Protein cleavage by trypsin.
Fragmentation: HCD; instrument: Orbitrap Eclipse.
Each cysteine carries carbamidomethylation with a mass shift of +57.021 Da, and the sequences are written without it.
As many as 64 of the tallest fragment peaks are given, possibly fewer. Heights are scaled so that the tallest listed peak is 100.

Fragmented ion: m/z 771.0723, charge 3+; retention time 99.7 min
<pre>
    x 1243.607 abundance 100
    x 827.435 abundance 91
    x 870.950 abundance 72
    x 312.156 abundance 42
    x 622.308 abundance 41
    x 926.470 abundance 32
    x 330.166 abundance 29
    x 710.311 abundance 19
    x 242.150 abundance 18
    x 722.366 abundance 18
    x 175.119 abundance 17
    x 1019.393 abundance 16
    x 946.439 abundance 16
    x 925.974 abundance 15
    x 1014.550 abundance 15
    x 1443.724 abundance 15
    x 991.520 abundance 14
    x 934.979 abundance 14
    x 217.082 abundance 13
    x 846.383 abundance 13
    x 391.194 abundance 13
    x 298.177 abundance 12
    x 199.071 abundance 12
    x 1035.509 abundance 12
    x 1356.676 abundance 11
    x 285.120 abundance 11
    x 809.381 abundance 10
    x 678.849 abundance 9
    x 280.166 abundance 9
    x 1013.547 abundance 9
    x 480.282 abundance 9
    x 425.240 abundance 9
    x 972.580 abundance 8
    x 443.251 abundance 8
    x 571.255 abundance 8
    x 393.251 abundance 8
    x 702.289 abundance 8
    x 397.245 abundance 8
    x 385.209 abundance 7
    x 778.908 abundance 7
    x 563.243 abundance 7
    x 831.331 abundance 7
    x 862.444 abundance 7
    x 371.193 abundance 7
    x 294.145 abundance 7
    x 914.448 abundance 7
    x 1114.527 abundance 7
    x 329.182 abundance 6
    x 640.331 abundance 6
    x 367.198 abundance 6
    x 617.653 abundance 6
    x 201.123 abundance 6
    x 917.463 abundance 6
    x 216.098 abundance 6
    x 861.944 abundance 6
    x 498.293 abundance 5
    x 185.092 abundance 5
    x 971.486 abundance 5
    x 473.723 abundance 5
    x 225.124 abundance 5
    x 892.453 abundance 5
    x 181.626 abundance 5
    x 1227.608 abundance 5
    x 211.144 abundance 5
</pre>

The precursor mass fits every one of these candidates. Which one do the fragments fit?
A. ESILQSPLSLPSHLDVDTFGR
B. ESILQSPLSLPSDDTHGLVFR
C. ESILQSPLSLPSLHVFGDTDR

Selected: C, ESILQSPLSLPSLHVFGDTDR.

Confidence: confident, 99%
Matched peaks:
y1 175.119
internal SP 185.092
b2-H2O 199.071
internal SI 201.123
internal PL 211.144
internal QS 216.098
b2 217.082
internal LQ 242.150
internal SPL-H2O 280.166
internal SPL 298.177
b3-H2O 312.156
internal LQS 329.182
b3 330.166
internal SPLS 385.209
y3 391.194
b4-H2O 425.240
b4 443.251
y8++ 473.723
y5 563.243
y11++ 622.308
b6-H2O 640.331
y12++ 678.849
y6 710.311
y13++ 722.366
y14++ 778.908
y7 809.381
y15++ 827.435
y16-H2O++ 861.944
y16-NH3++ 862.444
y16++ 870.950
y17-H2O++ 925.974
y17-NH3++ 926.470
y17++ 934.979
y8 946.439
y18++ 991.520
y11 1243.607
y13 1443.724